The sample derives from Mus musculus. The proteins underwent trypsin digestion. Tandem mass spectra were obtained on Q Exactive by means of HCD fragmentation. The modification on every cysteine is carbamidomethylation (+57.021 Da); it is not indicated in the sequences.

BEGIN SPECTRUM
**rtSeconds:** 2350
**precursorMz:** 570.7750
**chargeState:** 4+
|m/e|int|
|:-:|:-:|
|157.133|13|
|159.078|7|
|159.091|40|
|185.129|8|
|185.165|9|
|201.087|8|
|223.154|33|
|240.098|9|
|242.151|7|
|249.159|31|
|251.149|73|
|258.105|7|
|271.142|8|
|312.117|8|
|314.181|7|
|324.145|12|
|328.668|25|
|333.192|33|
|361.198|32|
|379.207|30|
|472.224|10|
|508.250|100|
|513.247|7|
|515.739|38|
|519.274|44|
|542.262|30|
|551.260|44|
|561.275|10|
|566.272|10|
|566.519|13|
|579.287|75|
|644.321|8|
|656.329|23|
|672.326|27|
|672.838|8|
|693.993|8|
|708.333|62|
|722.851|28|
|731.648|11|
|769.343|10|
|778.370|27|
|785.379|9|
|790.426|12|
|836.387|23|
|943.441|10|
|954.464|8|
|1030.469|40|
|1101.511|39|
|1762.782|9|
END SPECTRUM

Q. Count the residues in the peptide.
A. A total of 18 residues.

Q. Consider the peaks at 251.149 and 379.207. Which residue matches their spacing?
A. Subtraction gives 128.058, which matches the residue mass of glutamine (Q) (128.059).

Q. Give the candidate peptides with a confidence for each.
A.
- HLQEAEQTK(+114.04)ASGTEHWWK	0.99

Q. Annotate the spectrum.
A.
m/z 159.091: imm(W)
m/z 201.087: int. EA
m/z 223.154: a(2)
m/z 242.151: int. LQ
m/z 251.149: b(2)
m/z 314.181: int. K(+114.04)A
m/z 324.145: int. HW
m/z 328.668: y(4)^2
m/z 333.192: y(2)
m/z 361.198: b(3)-H2O
m/z 379.207: b(3)
m/z 472.224: y(7)^2
m/z 508.250: b(4)
m/z 515.739: y(8)^2
m/z 519.274: y(3)
m/z 542.262: b(14)^3
m/z 551.260: y(9)^2
m/z 561.275: b(5)-H2O
m/z 566.272: parent-H2O^4
m/z 566.519: parent-NH3^4
m/z 579.287: b(5)
m/z 656.329: y(4)
m/z 672.326: y(10)^2
m/z 708.333: b(6)
m/z 722.851: y(11)^2
m/z 778.370: y(12)-NH3^2
m/z 785.379: y(5)
m/z 836.387: b(7)
m/z 943.441: y(7)
m/z 1030.469: y(8)
m/z 1101.511: y(9)

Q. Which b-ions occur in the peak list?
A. b2, b3, b4, b5, b6, b7 and b14.

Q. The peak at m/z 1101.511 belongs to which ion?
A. m/z 1101.511 is labelled y(9), which refers to the last 9 residues (ASGTEHWWK), charge 1+.